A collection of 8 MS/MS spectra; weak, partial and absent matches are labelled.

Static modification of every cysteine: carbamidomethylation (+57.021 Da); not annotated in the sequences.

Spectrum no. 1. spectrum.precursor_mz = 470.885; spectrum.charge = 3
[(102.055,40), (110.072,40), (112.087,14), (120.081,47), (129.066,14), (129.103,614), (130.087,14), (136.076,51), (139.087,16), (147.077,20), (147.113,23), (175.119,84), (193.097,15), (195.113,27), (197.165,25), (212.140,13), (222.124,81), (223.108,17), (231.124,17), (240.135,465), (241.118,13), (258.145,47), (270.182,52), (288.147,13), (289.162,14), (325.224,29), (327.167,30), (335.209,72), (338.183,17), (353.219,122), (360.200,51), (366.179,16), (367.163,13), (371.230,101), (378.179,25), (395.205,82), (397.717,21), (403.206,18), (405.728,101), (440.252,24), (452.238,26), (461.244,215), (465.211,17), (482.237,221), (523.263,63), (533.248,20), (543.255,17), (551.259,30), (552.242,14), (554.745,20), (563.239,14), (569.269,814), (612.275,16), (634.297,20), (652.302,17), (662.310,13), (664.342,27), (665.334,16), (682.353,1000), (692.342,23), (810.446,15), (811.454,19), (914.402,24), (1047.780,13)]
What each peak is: no ion series assigned
Best hit: no peptide assigned

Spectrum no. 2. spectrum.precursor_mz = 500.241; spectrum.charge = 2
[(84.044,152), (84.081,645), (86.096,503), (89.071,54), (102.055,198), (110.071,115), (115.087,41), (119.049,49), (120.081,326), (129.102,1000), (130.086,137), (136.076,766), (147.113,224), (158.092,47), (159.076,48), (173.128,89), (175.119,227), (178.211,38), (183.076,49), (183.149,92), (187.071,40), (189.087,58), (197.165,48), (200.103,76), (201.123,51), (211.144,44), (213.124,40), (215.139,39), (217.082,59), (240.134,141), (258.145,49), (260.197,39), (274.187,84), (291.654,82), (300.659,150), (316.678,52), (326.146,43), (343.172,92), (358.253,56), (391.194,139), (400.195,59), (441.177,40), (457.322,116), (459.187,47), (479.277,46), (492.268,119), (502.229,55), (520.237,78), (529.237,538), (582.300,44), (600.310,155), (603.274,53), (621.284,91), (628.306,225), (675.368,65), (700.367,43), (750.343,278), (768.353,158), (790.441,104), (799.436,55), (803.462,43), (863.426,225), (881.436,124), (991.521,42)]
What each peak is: no ion series assigned
Best hit: no confident match

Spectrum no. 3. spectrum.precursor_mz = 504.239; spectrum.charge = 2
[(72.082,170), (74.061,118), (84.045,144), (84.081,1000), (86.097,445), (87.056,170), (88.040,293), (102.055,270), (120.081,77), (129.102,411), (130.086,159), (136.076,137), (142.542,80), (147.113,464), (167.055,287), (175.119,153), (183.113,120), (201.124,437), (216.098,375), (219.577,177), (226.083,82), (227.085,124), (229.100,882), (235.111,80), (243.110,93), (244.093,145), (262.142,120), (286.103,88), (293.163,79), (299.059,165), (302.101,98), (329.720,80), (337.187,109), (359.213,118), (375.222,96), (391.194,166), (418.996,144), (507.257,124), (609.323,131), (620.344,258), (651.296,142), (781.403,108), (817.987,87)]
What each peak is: 175.119 y1 | 262.142 y2 | 375.222 y3 | 609.323 y5 | 102.055 a1 | 201.124 a2 | 72.082 imm V | 84.045 imm E-H2O | 86.097 imm L/I
Best hit: EVS[Phospho]HPLSR selected as M+3
Probability: 99%
PTMs: phosphorylation on S3
Share of listed intensity explained: 22%

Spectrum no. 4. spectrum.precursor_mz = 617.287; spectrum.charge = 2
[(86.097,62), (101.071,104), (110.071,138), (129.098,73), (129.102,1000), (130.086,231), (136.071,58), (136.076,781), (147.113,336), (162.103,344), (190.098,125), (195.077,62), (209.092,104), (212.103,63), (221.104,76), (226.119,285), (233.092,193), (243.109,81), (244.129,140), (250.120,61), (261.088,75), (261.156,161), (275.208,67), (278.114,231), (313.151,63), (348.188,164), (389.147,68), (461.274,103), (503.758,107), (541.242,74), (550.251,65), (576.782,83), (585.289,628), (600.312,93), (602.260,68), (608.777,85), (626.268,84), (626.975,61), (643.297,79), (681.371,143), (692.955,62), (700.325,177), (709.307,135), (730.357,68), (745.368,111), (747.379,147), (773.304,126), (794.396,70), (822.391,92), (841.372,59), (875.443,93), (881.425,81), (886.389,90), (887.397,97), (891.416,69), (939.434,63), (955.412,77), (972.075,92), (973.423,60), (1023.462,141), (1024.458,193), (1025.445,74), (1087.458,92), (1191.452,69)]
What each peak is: 147.113 y1 | 261.156 y2 | 348.188 y3 | 461.274 y4 | 773.304 b6 | 886.389 b7 | 973.423 b8 | 1087.458 b9 | 129.102 y1-H2O | 130.086 y1-NH3 | 244.129 y2-NH3 | 233.092 b2-H3PO4 | 875.443 b8-H3PO4 | 955.412 b8-H2O | 608.777 parent-NH3²⁺ | 86.097 imm L/I | 136.076 imm Y | 887.397 b7 13C
Best hit: YS[Phospho]NLNTISNK
Probability: 60%
Other possibilities: YSNLNT[Phospho]ISNK - 35%

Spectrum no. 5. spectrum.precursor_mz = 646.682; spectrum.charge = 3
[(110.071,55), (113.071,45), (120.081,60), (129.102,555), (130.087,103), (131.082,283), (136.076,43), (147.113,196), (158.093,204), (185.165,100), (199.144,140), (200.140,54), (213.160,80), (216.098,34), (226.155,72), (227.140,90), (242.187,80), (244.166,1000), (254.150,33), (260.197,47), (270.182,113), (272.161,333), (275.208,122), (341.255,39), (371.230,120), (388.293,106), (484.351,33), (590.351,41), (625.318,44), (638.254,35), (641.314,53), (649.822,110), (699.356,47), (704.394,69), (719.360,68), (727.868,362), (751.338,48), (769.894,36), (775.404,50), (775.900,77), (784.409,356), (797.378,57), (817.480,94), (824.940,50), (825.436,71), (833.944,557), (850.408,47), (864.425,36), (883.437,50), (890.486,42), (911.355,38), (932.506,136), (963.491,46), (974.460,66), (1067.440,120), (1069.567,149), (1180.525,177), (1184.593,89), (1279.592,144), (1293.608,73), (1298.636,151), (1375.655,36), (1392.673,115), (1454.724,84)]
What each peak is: no ion series assigned
Best hit: no peptide assigned

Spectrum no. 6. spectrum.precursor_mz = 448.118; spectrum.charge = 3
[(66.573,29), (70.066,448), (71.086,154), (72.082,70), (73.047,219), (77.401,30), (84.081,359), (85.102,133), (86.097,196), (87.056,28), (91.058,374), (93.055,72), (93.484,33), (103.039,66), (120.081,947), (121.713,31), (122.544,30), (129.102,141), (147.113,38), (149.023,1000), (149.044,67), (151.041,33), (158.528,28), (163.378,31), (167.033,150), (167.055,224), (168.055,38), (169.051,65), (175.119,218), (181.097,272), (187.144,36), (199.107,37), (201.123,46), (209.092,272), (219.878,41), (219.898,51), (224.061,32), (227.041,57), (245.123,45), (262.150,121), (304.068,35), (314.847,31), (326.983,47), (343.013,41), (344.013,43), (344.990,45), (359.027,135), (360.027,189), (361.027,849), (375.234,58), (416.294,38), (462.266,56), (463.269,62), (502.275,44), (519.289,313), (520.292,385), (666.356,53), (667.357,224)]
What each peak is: no ion series assigned
Best hit: none found

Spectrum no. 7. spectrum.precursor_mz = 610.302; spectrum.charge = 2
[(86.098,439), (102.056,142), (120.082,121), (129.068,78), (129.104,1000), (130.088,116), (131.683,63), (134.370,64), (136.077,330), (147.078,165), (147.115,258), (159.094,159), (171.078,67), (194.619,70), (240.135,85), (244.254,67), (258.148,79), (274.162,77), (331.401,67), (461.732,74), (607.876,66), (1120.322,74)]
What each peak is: no ion series assigned
Best hit: unknown

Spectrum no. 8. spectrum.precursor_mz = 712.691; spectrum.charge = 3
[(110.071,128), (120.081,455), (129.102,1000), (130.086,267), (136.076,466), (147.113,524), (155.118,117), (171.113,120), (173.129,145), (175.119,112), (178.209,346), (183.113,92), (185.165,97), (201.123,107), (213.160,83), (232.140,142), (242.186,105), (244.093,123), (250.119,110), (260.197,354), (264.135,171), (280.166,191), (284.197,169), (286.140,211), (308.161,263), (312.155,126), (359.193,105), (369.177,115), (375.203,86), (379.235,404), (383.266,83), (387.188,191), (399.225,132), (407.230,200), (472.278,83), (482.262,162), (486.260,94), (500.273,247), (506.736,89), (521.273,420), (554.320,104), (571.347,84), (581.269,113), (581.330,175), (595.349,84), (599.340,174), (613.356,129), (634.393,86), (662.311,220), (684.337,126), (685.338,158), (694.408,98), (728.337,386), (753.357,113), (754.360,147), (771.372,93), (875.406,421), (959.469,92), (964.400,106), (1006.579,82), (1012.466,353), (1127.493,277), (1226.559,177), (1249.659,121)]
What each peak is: no ion series assigned
Best hit: no peptide assigned

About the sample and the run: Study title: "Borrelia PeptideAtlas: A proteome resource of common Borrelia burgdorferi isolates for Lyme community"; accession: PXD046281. The sample analysed here came from Borreliella burgdorferi. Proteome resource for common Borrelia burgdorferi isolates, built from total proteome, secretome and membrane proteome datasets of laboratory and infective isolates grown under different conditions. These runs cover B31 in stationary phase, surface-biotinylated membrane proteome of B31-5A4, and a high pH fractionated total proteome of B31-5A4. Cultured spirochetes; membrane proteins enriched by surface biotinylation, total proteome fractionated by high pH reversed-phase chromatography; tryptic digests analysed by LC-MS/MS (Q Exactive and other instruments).